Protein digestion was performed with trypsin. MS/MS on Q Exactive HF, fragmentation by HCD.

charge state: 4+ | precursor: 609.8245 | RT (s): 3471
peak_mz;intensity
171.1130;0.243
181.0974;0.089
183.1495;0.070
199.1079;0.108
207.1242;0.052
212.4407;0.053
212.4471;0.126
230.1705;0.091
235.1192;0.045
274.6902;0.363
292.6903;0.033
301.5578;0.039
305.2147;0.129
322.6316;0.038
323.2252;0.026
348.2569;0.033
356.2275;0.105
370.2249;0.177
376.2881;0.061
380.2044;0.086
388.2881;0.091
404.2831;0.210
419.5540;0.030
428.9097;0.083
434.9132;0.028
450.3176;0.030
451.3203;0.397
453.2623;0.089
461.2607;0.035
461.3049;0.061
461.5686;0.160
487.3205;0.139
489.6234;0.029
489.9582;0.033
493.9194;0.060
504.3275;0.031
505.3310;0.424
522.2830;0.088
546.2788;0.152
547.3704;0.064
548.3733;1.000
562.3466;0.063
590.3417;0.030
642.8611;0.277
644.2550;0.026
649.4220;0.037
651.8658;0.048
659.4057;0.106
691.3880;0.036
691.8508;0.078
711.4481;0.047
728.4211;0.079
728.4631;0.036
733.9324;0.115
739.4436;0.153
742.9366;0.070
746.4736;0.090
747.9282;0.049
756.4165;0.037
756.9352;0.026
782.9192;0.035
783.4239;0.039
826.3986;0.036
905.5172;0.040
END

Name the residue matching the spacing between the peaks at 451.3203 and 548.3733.
The residue matching the gap of 97.0530 is proline (P), residue mass 97.0528.

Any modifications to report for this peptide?
Yes, list a TMTpro tag on the N-terminus, phosphorylation on S6, phosphorylation on S10 and a TMTpro tag on K16.

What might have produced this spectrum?
(tmtpro)-VTPHPS(ph)PRGS(ph)PLPTPK(tmtpro)
Estimated confidence: 0.95

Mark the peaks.
mz,ion
451.32,y1
548.37,y2
274.69,y2²⁺
649.42,y3
746.47,y4
404.28,b1
505.33,b2
739.44,b4
370.22,b4²⁺
419.55,b8³⁺
728.46,y4-H2O
487.32,b2-H2O
905.52,b6-H3PO4
453.26,b6-H3PO4²⁺
691.85,b10-H3PO4²⁺
376.29,a1
711.45,a4
171.11,int(TP-CO)
181.10,int(TP-H2O)
199.11,int(TP)
207.12,int(PH-CO)
235.12,int(PH)
305.21,tag ion

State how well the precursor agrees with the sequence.
The calculated m/z equals 609.8229; accordingly, the error equals +2.6 ppm.

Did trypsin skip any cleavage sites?
Number missed: 1, directly after R8.

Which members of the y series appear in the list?
y1, y2, y3 and y4.